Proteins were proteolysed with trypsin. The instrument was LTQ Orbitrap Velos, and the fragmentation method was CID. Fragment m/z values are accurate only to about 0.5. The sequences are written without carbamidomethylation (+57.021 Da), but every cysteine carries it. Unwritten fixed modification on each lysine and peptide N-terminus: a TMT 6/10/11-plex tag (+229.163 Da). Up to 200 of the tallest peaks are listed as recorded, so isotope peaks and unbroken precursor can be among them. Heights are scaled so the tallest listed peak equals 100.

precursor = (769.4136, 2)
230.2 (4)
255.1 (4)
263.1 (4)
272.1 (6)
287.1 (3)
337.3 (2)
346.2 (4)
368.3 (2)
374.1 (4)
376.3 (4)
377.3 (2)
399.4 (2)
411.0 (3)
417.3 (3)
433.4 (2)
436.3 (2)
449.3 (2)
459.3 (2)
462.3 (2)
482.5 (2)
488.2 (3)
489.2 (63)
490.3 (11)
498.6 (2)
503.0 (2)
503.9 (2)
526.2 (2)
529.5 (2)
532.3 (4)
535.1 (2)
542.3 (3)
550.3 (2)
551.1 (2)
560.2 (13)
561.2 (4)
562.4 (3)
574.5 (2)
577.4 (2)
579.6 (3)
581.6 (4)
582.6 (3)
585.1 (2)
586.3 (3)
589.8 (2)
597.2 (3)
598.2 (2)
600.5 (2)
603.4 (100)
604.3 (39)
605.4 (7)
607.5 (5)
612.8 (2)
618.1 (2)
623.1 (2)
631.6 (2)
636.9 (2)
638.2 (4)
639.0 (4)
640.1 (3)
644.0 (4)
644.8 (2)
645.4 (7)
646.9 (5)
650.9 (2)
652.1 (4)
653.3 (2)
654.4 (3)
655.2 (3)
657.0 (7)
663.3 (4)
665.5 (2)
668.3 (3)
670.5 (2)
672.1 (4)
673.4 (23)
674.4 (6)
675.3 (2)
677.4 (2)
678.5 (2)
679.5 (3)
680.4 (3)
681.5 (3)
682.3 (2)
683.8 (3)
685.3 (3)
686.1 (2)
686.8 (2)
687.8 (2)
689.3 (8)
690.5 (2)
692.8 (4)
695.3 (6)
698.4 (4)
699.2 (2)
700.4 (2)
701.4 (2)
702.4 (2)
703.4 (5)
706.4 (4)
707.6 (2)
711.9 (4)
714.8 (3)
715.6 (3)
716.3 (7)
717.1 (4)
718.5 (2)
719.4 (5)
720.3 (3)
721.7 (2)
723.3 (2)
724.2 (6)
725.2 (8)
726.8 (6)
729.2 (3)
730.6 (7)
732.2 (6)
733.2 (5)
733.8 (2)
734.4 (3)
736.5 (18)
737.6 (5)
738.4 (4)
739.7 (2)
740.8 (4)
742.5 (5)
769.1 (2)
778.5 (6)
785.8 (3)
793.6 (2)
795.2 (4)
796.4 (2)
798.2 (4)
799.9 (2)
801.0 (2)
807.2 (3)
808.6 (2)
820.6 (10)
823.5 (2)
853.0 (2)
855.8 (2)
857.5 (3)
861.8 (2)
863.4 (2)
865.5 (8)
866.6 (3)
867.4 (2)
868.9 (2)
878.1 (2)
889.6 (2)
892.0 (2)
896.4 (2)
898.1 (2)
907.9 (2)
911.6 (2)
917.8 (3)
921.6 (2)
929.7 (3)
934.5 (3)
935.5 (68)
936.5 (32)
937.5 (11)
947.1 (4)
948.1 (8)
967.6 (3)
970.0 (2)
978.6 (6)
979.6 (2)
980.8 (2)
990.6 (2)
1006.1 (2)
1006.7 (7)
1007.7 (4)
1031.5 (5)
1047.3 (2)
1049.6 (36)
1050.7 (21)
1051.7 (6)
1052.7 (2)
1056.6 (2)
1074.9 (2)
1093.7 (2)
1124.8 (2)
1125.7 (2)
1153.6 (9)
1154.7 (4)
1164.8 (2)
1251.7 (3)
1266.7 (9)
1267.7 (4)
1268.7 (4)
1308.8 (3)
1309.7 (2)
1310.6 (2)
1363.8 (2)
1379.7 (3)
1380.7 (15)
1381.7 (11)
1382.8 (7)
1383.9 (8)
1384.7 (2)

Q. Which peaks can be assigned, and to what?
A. 272.1: y2; 603.4: y5; 865.5: y7; 1049.6: y9; 1251.7: y11; 489.2: b3; 560.2: b4; 673.4: b5; 820.6: b6; 935.5: b7; 1153.6: b9; 1266.7: b10; 255.1: y2-17; 700.4: y6-18; 542.3: b4-18; 346.2: a2; 645.4: a5; 490.3: b3 isotope; 561.2: b4 isotope; 604.3: y5 isotope; 674.4: b5 isotope; 866.6: y7 isotope; 936.5: b7 isotope; 1050.7: y9 isotope; 1154.7: b9 isotope; 1267.7: b10 isotope

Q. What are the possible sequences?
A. GSDAIFDAFLPR
Chance of being right: 0.99

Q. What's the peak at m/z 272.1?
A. The peak at m/z 272.1 is assigned to y2, which represents the last 2 residues (PR), charge 1+.

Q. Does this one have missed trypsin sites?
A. None present.